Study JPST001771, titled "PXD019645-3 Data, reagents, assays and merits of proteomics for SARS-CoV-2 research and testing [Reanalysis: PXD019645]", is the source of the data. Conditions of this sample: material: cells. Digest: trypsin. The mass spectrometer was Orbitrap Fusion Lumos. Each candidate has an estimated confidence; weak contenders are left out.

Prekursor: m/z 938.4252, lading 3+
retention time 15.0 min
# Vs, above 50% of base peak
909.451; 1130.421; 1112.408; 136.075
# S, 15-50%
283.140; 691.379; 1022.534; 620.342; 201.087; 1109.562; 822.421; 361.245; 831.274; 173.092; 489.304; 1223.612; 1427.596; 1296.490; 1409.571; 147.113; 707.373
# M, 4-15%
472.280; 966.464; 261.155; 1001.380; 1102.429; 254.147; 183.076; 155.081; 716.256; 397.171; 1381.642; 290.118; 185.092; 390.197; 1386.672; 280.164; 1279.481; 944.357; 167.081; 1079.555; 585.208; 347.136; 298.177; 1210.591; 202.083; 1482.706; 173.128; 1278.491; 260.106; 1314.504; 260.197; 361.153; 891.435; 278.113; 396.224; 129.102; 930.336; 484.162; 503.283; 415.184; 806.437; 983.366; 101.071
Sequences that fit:
1) EAVDMTC(+57.02)HGEPSLYNSLSMAMQTLK - almost certain
PTMs: carbamidomethylation on C7 | Formula: C117H189N31O41S4 | Monoisotopic mass: 2812.2540 Da | Error: -0.1 ppm | Share of listed intensity explained: 76% | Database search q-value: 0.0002 | Observed mass: 2812.254 Da
Ion assignments:
| m/z | ion |
|---|---|
| 909.451 | y8 |
| 1130.421 | b10 |
| 1112.408 | b10-H2O |
| 136.075 | imm. Y |
| 691.379 | y6 |
| 1022.534 | y9 |
| 620.342 | y5 |
| 201.087 | b2 |
| 1109.562 | y10 |
| 822.421 | y7 |
| 361.245 | y3 |
| 173.092 | a2 |
| 489.304 | y4 |
| 1223.612 | y11 |
| 1427.596 | b13 |
| 1296.490 | b12-H2O |
| 1409.571 | b13-H2O |
| 147.113 | y1 |
| 472.280 | y4-NH3 |
| 1001.380 | b9 |
| 1102.429 | a10 |
| 183.076 | b2-H2O |
| 397.171 | b4-H2O |
| 290.118 | int SMA |
| 185.092 | int PS |
| 1386.672 | y12 |
| 280.164 | int PSL-H2O |
| 944.357 | b8 |
| 167.081 | int PS-H2O |
| 298.177 | int PSL |
| 202.083 | int NS |
| 260.106 | int MQ |
| 1314.504 | b12 |
| 260.197 | y2 |
| 361.153 | int MQT |
| 891.435 | y8-H2O |
| 278.113 | int YN |
| 129.102 | y1-H2O |
| 484.162 | int C(+57.02)HGE |
| 415.184 | b4 |
| 983.366 | b9-H2O |
| 101.071 | imm. Q |